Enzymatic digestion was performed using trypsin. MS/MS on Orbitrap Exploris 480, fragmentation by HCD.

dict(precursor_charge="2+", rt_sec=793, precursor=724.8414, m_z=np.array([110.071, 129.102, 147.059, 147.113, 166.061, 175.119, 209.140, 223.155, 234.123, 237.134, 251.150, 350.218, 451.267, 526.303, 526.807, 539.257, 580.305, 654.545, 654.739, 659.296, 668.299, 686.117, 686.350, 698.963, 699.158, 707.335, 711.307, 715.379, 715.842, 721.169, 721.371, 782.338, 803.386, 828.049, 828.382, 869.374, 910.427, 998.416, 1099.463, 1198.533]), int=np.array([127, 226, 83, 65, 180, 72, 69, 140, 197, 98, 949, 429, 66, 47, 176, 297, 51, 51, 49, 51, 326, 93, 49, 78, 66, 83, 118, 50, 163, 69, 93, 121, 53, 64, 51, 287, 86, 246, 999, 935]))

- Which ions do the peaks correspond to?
  * 175.119 = y1
* 539.257 = y5
* 711.307 = y7
* 782.338 = y8
* 869.374 = y9
* 998.416 = y10
* 1099.463 = y11
* 1198.533 = y12
* 668.299 = y13²⁺
* 251.150 = b2
* 350.218 = b3
* 451.267 = b4
* 580.305 = b5
* 910.427 = b9
* 659.296 = y13-H2O²⁺
* 223.155 = a2
* 715.842 = prec-H2O²⁺
* 209.140 = internal HV-CO
* 237.134 = internal HV
* 110.071 = imm(H)

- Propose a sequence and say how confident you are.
  LHVTESAGDYGSGR
Confidence: 0.99

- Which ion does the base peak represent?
  The peak at m/z 1099.463 comes from y11, that is, the last 11 residues (TESAGDYGSGR), charge 1+.

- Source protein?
  Glycoside hydrolase family 31 (Amuc_1008, B2UQU9), residues 1061 to 1074.

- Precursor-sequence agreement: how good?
  The calculated m/z equals 724.8419; accordingly, the error equals -0.6 ppm.

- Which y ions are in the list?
  y1, y5, y7, y8, y9, y10, y11, y12 and y13.